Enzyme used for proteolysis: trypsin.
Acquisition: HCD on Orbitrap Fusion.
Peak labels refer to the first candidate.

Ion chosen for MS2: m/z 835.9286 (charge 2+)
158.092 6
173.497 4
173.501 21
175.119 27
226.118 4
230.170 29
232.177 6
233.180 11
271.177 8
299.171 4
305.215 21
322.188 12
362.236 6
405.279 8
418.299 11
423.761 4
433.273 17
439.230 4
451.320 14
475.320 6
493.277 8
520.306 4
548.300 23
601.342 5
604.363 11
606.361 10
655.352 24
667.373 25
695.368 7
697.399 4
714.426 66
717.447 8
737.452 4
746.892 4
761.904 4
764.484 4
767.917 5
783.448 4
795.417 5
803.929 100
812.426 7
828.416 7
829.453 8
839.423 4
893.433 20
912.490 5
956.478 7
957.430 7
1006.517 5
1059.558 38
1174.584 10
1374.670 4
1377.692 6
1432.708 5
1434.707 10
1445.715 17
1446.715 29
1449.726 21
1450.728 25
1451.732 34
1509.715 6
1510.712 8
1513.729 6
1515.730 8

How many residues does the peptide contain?
11 residues in total.

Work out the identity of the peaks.
| m/z | ion |
|---|---|
| 175.119 | y1 +R |
| 601.342 | y5 |
| 714.426 | y6 +L |
| 829.453 | y7 +D |
| 433.273 | b1 +(tmtpro)-Q |
| 548.300 | b2 +D |
| 695.368 | b3 +F |
| 957.430 | b5 +M(ox)D |
| 158.092 | y1-NH3 |
| 271.177 | y2-NH3 |
| 697.399 | y6-NH3 |
| 812.426 | y7-NH3 |
| 912.490 | y8-CH4SO |
| 1059.558 | y9-CH4SO |
| 1174.584 | y10-CH4SO |
| 893.433 | b5-CH4SO |
| 1006.517 | b6-CH4SO |
| 405.279 | a1 |
| 520.306 | a2 |
| 667.373 | a3 |
| 803.929 | parent-CH4SO 2+ |
| 299.171 | internal LQG |
| 305.215 | intact tag |

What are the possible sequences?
{"(tmtpro)-QDFM(ox)DLQGQLR": "99%"}

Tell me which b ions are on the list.
b1, b2, b3 and b5.

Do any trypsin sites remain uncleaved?
None were missed.